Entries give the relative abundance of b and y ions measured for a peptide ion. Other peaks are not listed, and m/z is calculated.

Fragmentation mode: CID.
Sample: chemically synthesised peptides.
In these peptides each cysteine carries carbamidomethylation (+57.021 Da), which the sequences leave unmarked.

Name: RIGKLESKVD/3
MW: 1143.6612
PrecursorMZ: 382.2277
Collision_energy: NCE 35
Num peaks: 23
134.045 18 y1
224.624 2 y4++
228.158 5 b4++
233.113 7 y2
284.700 40 b5++
289.145 4 y5++
327.214 13 b3
345.687 35 y6++
349.221 18 b6++
361.208 29 y3
392.737 2 b7++
409.735 2 y7++
438.245 15 y8++
448.240 46 y4
455.309 53 b4
456.785 40 b8++
494.787 4 y9++
506.319 100 b9++
568.393 4 b5
577.283 32 y5
690.367 7 y6
697.436 1 b6
784.468 1 b7

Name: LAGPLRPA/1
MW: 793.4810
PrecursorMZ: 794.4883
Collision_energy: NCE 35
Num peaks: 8
339.203 4 b4
343.209 2 y3
452.287 12 b5
553.346 8 y5
608.388 100 b6
610.367 12 y6
681.404 4 y7
705.441 20 b7

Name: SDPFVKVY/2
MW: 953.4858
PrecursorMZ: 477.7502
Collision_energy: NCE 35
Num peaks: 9
182.081 3 y1
203.066 4 b2
376.721 100 y6++
409.245 2 y3
508.313 1 y4
546.256 2 b5
655.381 1 y5
752.434 11 y6
773.419 4 b7

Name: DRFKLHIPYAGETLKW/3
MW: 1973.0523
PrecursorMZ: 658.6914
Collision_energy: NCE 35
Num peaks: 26
205.097 15 y1
333.192 6 y2
399.224 11 b6++
419.204 3 b3
446.276 2 y3
455.767 100 b7++
484.248 1 y8++
504.293 6 b8++
532.774 33 y9++
547.324 25 y4
585.825 15 b9++
589.316 6 y10++
621.343 11 b10++
649.854 45 b11++
714.388 13 y12++
733.388 5 y6
764.899 17 b13++
797.442 6 b6
804.425 8 y7
821.441 63 b14++
851.969 2 y14++
885.489 40 b15++
910.526 22 b7
967.488 4 y8
1064.541 53 y9
1177.625 1 y10

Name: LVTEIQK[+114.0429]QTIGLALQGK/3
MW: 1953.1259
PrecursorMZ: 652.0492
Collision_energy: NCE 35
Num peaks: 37
204.134 2 y2
213.160 9 b2
314.207 4 b3
315.203 3 y6++
332.193 4 y3
343.713 3 y7++
400.255 4 y8++
443.250 8 b4
445.277 19 y4
450.779 2 y9++
463.769 2 b7++
514.809 5 y10++
516.314 22 y5
527.798 9 b8++
556.334 17 b5
578.322 8 b9++
629.398 15 y6
634.864 41 b10++
635.878 20 y11++
663.375 1 b11++
684.393 14 b6
686.420 100 y7
699.907 18 y12++
719.917 9 b12++
755.435 16 b13++
756.449 20 y13++
799.504 16 y8
811.977 4 b14++
820.970 10 y14++
871.494 94 y15++
876.007 3 b15++
900.551 8 y9
921.028 5 y16++
926.531 5 b7
1028.610 1 y10
1054.589 3 b8
1155.637 3 b9

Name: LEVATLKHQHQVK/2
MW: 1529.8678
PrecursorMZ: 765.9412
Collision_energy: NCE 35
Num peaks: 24
243.134 4 b2
342.202 5 b3
374.240 5 y3
413.239 4 b4
509.301 2 y8++
511.299 18 y4
514.287 7 b5
559.825 9 y9++
595.344 9 y10++
627.371 12 b6
639.357 9 y5
643.354 27 b11++
644.878 48 y11++
692.888 100 b12++
709.399 9 y12++
755.466 4 b7
776.416 36 y6
904.511 23 y7
1017.595 9 y8
1020.584 16 b9
1118.643 9 y9
1157.643 11 b10
1189.680 4 y10
1285.701 4 b11